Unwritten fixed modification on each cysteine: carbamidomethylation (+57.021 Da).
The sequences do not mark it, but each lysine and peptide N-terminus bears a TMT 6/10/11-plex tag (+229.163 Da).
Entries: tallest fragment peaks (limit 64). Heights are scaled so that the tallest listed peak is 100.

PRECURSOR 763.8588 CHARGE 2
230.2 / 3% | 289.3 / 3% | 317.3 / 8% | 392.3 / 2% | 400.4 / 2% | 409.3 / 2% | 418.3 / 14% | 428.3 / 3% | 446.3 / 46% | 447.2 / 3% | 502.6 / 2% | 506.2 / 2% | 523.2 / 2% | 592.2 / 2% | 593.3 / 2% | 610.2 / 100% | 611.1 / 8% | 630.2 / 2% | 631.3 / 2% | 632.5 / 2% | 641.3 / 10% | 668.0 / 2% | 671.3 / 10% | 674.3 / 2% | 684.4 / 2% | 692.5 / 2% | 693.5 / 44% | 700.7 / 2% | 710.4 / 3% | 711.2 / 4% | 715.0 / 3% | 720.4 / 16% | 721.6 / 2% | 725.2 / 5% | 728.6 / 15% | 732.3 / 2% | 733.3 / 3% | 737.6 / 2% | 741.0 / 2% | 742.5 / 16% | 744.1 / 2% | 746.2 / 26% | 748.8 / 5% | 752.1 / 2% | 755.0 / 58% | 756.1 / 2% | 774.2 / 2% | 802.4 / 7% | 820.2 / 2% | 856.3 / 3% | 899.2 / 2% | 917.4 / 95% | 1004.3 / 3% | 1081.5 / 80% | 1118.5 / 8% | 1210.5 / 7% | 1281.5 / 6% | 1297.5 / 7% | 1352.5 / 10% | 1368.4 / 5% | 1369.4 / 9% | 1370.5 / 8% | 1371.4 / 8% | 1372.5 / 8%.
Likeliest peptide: SEPQMDSNYAR
Estimated probability: 0.99
Molecular formula: C60[13C]4H100N17[15N]O23S; Monoisotopic mass: 1525.7034 Da; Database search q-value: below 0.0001; Organism: Mus musculus; Order not shown by the fragments: P3-Q4
What each peak is:
- 289.3: a1
- 317.3: b1
- 418.3: a2
- 428.3: b2-H2O
- 446.3: b2
- 447.2: b2 isotope
- 523.2: y4
- 592.2: y5-H2O
- 610.2: y5
- 611.1: y5 isotope
- 671.3: b4
- 725.2: y6
- 755.0: precursor-H2O²⁺
- 802.4: b5
- 856.3: y7
- 917.4: b6
- 1004.3: b7
- 1081.5: y9
- 1118.5: b8
- 1210.5: y10
- 1281.5: b9
- 1352.5: b10

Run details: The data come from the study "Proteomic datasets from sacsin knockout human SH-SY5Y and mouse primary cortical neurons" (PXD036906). The sample was sourced from Mus musculus. Proteins were proteolysed with trypsin. Peptides were fragmented with CID. Fragment tolerance: 0.5 m/z.